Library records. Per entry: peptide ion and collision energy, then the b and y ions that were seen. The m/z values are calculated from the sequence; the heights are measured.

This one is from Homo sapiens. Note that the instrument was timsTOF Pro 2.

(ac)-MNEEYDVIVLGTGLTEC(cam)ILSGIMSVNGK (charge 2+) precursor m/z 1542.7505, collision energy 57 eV
318.18 (Intensität 0.565) [y3]
417.14 (Intensität 0.261) [b3]
417.25 (Intensität 0.489) [y4]
504.28 (Intensität 0.978) [y5]
546.19 (Intensität 0.598) [b4]
635.32 (Intensität 0.380) [y6]
709.25 (Intensität 0.228) [b5]
805.42 (Intensität 0.120) [y8]
824.28 (Intensität 0.859) [b6]
892.46 (Intensität 0.674) [y9]
923.35 (Intensität 0.413) [b7]
1005.54 (Intensität 0.130) [y10]
1036.43 (Intensität 0.413) [b8]
1135.50 (Intensität 1.000) [b9]
1248.58 (Intensität 0.283) [b10]
1278.65 (Intensität 0.120) [y12]
1305.60 (Intensität 0.109) [b11]
1406.65 (Intensität 0.217) [b12]
1407.70 (Intensität 0.130) [y13]
1508.74 (Intensität 0.120) [y14]
1576.76 (Intensität 0.239) [b14]
1621.83 (Intensität 0.120) [y15]
1678.85 (Intensität 0.217) [y16]

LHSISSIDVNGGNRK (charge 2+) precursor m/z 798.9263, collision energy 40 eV
251.15 (Intensität 1.000) [b2]
338.18 (Intensität 0.247) [b3]
451.27 (Intensität 0.269) [b4]
474.28 (Intensität 0.720) [y4]
531.30 (Intensität 0.957) [y5]
538.30 (Intensität 0.452) [b5]
625.33 (Intensität 0.667) [b6]
645.34 (Intensität 0.118) [y6]
738.41 (Intensität 0.118) [b7]
744.41 (Intensität 0.613) [y7]
859.44 (Intensität 0.323) [y8]
952.51 (Intensität 0.108) [b9]
972.52 (Intensität 0.409) [y9]
1059.55 (Intensität 0.376) [y10]
1066.55 (Intensität 0.301) [b10]
1146.59 (Intensität 0.796) [y11]
1259.67 (Intensität 0.290) [y12]
1346.70 (Intensität 0.280) [y13]
1483.76 (Intensität 0.269) [y14]

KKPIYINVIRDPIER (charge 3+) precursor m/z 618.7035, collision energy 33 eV
257.20 (Intensität 0.376) [b2]
304.16 (Intensität 0.347) [y2]
514.30 (Intensität 1.000) [y4]
556.31 (Intensität 0.206) [y9(2+)]
612.86 (Intensität 0.194) [y10(2+)]
629.33 (Intensität 0.312) [y5]
694.39 (Intensität 0.059) [y11(2+)]
750.93 (Intensität 0.076) [y12(2+)]
799.46 (Intensität 0.818) [y13(2+)]
997.58 (Intensität 0.076) [y8]

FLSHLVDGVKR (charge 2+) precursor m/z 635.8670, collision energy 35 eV
303.21 (Intensität 0.444) [y2]
574.33 (Intensität 1.000) [y5]
598.33 (Intensität 0.864) [b5]
673.40 (Intensität 0.333) [y6]
786.48 (Intensität 0.161) [y7]
812.43 (Intensität 0.259) [b7]
923.54 (Intensität 0.123) [y8]
1010.57 (Intensität 0.629) [y9]

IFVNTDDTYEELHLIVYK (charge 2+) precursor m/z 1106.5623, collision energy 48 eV
474.27 (Intensität 0.208) [b4]
522.33 (Intensität 0.472) [y4]
635.41 (Intensität 0.208) [y5]
772.47 (Intensität 0.604) [y6]
1143.64 (Intensität 0.698) [y9]
1306.70 (Intensität 0.189) [y10]
1407.75 (Intensität 1.000) [y11]
1440.65 (Intensität 0.189) [b12]
1522.78 (Intensität 0.415) [y12]

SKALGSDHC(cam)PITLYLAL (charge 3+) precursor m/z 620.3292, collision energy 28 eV
316.22 (Intensität 0.213) [y3]
457.28 (Intensität 0.246) [b5]
583.78 (Intensität 0.672) [b11(2+)]
634.31 (Intensität 1.000) [b12(2+)]
690.85 (Intensität 0.803) [b13(2+)]
772.38 (Intensität 0.164) [b14(2+)]
828.92 (Intensität 0.606) [b15(2+)]
956.43 (Intensität 0.361) [b9]
1380.69 (Intensität 0.443) [b13]

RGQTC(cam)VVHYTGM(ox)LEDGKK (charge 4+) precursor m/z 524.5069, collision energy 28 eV
332.23 (Intensität 0.847) [y3]
342.19 (Intensität 0.382) [b3]
345.20 (Intensität 0.466) [y6(2+)]
401.21 (Intensität 0.458) [b7(2+)]
443.24 (Intensität 0.076) [b4]
447.26 (Intensität 0.679) [y4]
469.73 (Intensität 0.649) [b8(2+)]
551.27 (Intensität 0.450) [b9(2+)]
576.30 (Intensität 0.328) [y5]
601.79 (Intensität 1.000) [b10(2+)]
603.27 (Intensität 0.580) [b5]
630.30 (Intensität 0.389) [b11(2+)]
689.38 (Intensität 0.336) [y6]
702.34 (Intensität 0.206) [b6]
703.82 (Intensität 0.153) [b12(2+)]
746.88 (Intensität 0.405) [y13(2+)]
760.36 (Intensität 0.084) [b13(2+)]
801.40 (Intensität 0.641) [b7]
893.44 (Intensität 0.260) [y8]
938.46 (Intensität 0.427) [b8]
994.49 (Intensität 0.084) [y9]
1101.53 (Intensität 0.366) [b9]
1202.57 (Intensität 0.305) [b10]

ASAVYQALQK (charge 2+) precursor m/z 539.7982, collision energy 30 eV
388.26 (Intensität 1.000) [y3]
459.29 (Intensität 0.183) [y4]
587.35 (Intensität 0.600) [y5]
620.30 (Intensität 0.217) [b6]
750.41 (Intensität 0.183) [y6]
849.48 (Intensität 0.467) [y7]